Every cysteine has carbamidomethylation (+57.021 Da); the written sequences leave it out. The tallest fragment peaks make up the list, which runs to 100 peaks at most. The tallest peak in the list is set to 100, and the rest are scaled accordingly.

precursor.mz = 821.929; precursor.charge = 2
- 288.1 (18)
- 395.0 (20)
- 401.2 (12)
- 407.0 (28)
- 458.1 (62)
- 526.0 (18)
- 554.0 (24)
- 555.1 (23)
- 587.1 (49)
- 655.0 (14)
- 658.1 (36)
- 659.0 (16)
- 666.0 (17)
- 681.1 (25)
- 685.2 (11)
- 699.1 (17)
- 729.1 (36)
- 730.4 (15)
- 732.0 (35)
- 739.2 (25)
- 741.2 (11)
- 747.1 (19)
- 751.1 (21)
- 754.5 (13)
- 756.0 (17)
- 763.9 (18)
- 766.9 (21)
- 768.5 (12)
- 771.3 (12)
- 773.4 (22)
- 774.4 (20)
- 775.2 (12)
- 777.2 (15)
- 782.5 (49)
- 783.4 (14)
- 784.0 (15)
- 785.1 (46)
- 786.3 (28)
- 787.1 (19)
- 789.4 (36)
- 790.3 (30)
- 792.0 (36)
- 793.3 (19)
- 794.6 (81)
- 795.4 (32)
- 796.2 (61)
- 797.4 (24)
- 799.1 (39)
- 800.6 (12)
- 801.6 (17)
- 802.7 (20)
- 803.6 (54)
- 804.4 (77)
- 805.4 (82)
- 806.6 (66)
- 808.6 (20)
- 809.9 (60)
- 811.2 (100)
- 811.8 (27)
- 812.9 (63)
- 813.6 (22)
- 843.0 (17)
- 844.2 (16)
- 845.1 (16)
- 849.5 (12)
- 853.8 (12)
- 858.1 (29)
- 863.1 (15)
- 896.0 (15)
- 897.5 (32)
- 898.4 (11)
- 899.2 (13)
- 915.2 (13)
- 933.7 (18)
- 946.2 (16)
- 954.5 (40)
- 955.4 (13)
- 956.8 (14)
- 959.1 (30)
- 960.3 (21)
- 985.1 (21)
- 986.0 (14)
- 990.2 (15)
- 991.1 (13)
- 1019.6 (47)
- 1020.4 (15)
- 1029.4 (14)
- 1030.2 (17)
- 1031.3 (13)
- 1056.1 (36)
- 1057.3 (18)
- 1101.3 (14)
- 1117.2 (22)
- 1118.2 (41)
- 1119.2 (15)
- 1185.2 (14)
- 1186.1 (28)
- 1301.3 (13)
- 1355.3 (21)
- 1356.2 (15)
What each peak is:
m/z 288.1: y2 +LR
m/z 401.2: y3 +L
m/z 458.1: y4 +G
m/z 587.1: y5 +E
m/z 658.1: y6 +A
m/z 729.1: y7 +A
m/z 858.1: y8 +E
m/z 959.1: y9 +T
m/z 681.1: y13++
m/z 395.0: b4
m/z 526.0: b5 +M
m/z 785.1: b8 +SAT
m/z 812.9: prec-H2O++
m/z 659.0: y6 isotope
m/z 786.3: b8 isotope
m/z 960.3: y9 isotope
Match: (pyro)-QAVLMSATEAAEGLLR (prob. 0.99)
Modifications: cyclisation to pyroglutamate on the N-terminus | Formula: C70H119N19O24S | Theoretical neutral mass: 1641.8396 Da | Cleavages seen: 11 of 15 | Neutral mass: 1641.843 Da | Residues the ladder does not order: Q1-V3, S6-A7, L15-R16

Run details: Cleaved with trypsin. These are CID spectra. The fragment scans are low resolution (about ±0.5 m/z).